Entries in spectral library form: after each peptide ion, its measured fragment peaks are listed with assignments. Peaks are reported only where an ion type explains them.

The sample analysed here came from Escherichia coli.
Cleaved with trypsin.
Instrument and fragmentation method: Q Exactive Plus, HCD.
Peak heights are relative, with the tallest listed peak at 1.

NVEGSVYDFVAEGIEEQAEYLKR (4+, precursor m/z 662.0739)
<peaks>
186.123		0.63 <a2>
187.071		0.08 <internal-EG>
201.087		0.14 <internal-AE>
201.123		0.10 <internal-VE-CO>
214.119		0.28 <b2>
219.147		0.10 <internal-FV-CO>
229.119		0.07 <internal-VE>
247.144		0.07 <internal-FV>
258.107		0.30 <internal-EQ>
279.096		0.17 <internal-YD>
303.210		0.09 <y2>
343.161		0.11 <b3>
568.276		0.16 <b6-H2O>
583.295		0.11 <y9²⁺>
586.282		0.08 <b6>
639.831		0.09 <y10²⁺>
668.346		0.49 <y11²⁺>
708.401		0.15 <y5>
732.871		0.35 <y12²⁺>
768.388		1.00 <y13²⁺>
779.436		0.32 <y6>
817.920		0.29 <y14²⁺>
864.372		0.34 <b8>
891.457		0.09 <y15²⁺>
891.956		0.13 <y15²⁺ isotope>
907.500		0.11 <y7>
994.421		0.11 <b9-NH3>
1036.550		0.13 <y8>
1165.588		0.39 <y9>
</peaks>
Confidence in the match: 0.99

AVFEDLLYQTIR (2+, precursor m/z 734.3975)
<peaks>
120.081		1.00 <imm(F)>
136.076		0.14 <imm(Y)>
143.118		0.45 <a2>
171.113		0.34 <b2>
175.119		0.28 <y1>
229.118		0.04 <internal-DL>
247.145		0.03 <internal-VF>
249.123		0.22 <internal-FE-CO>
277.118		0.26 <internal-FE>
288.203		0.11 <y2>
318.179		0.17 <b3>
374.136		0.03 <internal-FED-H2O>
389.250		0.16 <y3>
392.145		0.36 <internal-FED>
505.229		0.05 <internal-FEDL>
517.309		0.25 <y4>
544.239		0.04 <b5-H2O>
562.251		0.09 <b5>
663.339		0.03 <y5-NH3>
675.332		0.10 <b6>
680.372		0.82 <y5>
793.456		0.57 <y6>
906.542		0.27 <y7>
1021.567		0.54 <y8>
1150.603		0.29 <y9>
1297.673		0.30 <y10>
</peaks>
Confidence in the match: 0.99

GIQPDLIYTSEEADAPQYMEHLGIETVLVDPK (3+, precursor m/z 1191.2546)
<peaks>
299.171		0.73 <b3>
326.171		0.99 <internal-PDL>
341.145		0.06 <internal-QPD>
359.192		0.29 <y3>
439.256		0.45 <internal-PDLI>
458.258		0.15 <y4>
494.226		0.08 <b5-NH3>
571.344		0.30 <y5>
606.325		0.09 <b6-H2O>
607.316		0.15 <b6-NH3>
624.333		0.45 <b6>
703.365		0.09 <internal-PDLIYT>
709.423		0.07 <a7>
719.407		0.07 <b7-H2O>
737.417		0.60 <b7>
786.327		0.05 <internal-PQYMEH>
900.488		0.19 <b8>
985.003		0.16 <y17²⁺>
985.507		0.34 <y17²⁺ isotope>
1001.535		0.06 <b9>
1020.519		0.32 <y18²⁺>
1070.598		0.34 <y10>
1078.042		0.16 <y19²⁺>
1091.864		0.08 <y29³⁺>
1092.203		0.20 <y29³⁺ isotope>
1113.560		0.19 <y20²⁺>
1178.071		0.09 <y21²⁺>
1178.568		0.15 <y21²⁺ isotope>
1183.694		0.21 <y11>
1286.111		0.17 <y23²⁺>
1286.612		0.29 <y23²⁺ isotope>
1320.741		0.16 <y12>
1336.627		0.21 <b24²⁺>
1409.151		0.05 <y25-H2O²⁺>
1418.172		0.33 <y25²⁺>
1418.667		1.00 <y25²⁺ isotope>
1449.777		0.15 <y13>
1515.699		0.19 <b14-NH3>
1580.826		0.14 <y14>
1743.870		0.06 <y15>
1968.994		0.22 <y17>
1969.985		0.31 <y17 isotope>
</peaks>
Confidence in the match: 0.99

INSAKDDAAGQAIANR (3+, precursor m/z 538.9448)
<peaks>
129.065		0.04 <internal-AG>
157.134		0.17 <internal-AI-CO>
158.092		0.04 <y1-NH3>
175.119		0.13 <y1>
185.129		0.10 <internal-AI>
186.088		0.19 <internal-GQ>
200.139		0.04 <a2>
211.108		0.10 <b2-NH3>
228.134		0.22 <b2>
237.145		0.03 <y4²⁺>
257.125		0.10 <internal-AGQ>
272.136		0.05 <y2-NH3>
289.162		0.10 <y2>
315.166		0.04 <b3>
343.173		0.05 <y3-NH3>
360.199		0.79 <y3>
408.196		0.02 <b8²⁺>
443.719		0.03 <b9²⁺>
472.229		0.03 <b10²⁺>
473.284		0.74 <y4>
544.321		1.00 <y5>
615.319		0.03 <y12²⁺>
655.345		0.03 <y6-NH3>
672.381		0.06 <y6>
685.344		0.02 <y14-H2O²⁺>
694.355		0.04 <y14²⁺>
712.376		0.12 <y7-NH3>
729.397		0.27 <y7>
744.357		0.04 <b7>
751.376		0.06 <y15²⁺>
798.357		0.04 <b8-NH3>
800.445		0.05 <y8>
815.391		0.14 <b8>
869.403		0.03 <b9-NH3>
871.477		0.05 <y9>
886.426		0.13 <b9>
926.419		0.03 <b10-NH3>
943.451		0.03 <b10>
1101.544		0.04 <y11>
</peaks>
Confidence in the match: 0.99